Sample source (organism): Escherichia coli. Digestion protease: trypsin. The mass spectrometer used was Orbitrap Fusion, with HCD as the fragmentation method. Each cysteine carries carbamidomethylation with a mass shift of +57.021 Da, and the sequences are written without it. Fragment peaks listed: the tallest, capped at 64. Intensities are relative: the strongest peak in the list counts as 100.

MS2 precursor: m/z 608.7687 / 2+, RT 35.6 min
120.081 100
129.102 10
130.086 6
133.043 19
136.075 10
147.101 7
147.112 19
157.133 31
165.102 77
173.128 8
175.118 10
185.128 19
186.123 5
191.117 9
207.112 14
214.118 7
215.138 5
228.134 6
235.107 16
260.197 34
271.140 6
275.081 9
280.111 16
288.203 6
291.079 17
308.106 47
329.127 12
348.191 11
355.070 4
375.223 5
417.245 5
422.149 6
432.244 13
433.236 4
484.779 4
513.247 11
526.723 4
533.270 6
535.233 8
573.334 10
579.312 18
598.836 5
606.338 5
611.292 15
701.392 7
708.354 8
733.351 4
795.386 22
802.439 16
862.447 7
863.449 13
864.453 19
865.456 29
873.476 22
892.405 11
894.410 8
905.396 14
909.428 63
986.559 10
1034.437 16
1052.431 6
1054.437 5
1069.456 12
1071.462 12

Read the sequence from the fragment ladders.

The precursor's neutral mass is 1215.523 Da, given m/z 608.7687 and charge 2+.

The y series is read from the C-terminus and starts from water plus a proton (19.018):
y1 147.112: +128.094 = K
y2 260.197: +113.085 = L/I
y3 375.223: +115.026 = D
y4 432.244: +57.021 = G
y5 579.312: +147.068 = F
y6 708.354: +129.042 = E
y7 795.386: +87.032 = S
y8 909.428: +114.042 = N
y9 1069.456: +160.028 = C(+57.02)
Gap from the last y ion to MH+: 147.07 = F

The b-ion series, read from the N-terminus, with a start of 1.007 (one proton):
b2 308.106: +307.099 = a mass that would fit C(+57.02) + F
b3 422.149: +114.043 = N

It matches FCNSEFGDLK, which is 1215.523 Da by calculation. Caveat: nothing in these steps tells L from I.

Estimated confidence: 99%
Fragment assignments: Imm-F at 120.08, y(8) at 909.43, b(2) at 308.11, y(2) at 260.20, y(7) at 795.39, y(1) at 147.11, Imm-C(cam) at 133.04, y(5) at 579.31, a(2) at 280.11, y(4) at 432.24, y(9) at 1069.46, y(8)-17 at 892.41, y(1)-18 at 129.10, int. CN at 275.08, y(6) at 708.35, y(9)(2+) at 535.23, b(3) at 422.15, y(1)-17 at 130.09, y(3) at 375.22, y(9)-17(2+) at 526.72